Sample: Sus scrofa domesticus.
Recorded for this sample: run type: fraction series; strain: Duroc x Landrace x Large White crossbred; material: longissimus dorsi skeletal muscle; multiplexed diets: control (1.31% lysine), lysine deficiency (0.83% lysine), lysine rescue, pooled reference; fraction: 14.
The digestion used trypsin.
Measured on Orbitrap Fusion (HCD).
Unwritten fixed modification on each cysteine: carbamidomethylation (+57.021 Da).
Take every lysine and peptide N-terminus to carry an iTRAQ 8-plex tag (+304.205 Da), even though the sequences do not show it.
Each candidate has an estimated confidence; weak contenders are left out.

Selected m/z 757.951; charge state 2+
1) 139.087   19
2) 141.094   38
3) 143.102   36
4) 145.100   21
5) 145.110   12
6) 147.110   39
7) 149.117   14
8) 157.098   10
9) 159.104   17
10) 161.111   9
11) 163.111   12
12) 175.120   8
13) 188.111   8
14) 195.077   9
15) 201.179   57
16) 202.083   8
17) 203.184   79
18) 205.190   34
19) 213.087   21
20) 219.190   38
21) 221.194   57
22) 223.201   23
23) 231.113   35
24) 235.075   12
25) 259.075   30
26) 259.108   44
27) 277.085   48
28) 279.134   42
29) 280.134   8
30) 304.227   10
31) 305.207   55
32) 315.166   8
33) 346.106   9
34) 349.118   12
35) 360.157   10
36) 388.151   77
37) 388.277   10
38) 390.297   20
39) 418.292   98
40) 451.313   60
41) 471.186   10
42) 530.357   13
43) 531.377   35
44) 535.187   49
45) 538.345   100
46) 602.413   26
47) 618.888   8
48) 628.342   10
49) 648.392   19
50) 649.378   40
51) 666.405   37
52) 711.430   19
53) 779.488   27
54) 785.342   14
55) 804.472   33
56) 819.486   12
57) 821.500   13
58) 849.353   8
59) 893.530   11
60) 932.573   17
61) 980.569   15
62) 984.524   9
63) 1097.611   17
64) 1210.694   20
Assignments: 279.134 is y2, 711.430 is y3, 984.524 is y6, 1097.611 is y7, 418.292 is b1, 531.377 is b2, 602.413 is b3, 804.472 is b5, 618.888 is b6^2, 390.297 is a1
First choice: ILASDKPY
Confidence: 95%
Runners-up: none in contention
Chemical formula: C56[13C]14H115N15[15N]2O19; Monoisotopic mass: 1513.8966 Da; Intensity explained: 18%; Bonds covered: 5 of 7; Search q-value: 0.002; Precursor neutral mass: 1513.887 Da; Residues the ladder does not order: S4-D5, P7-Y8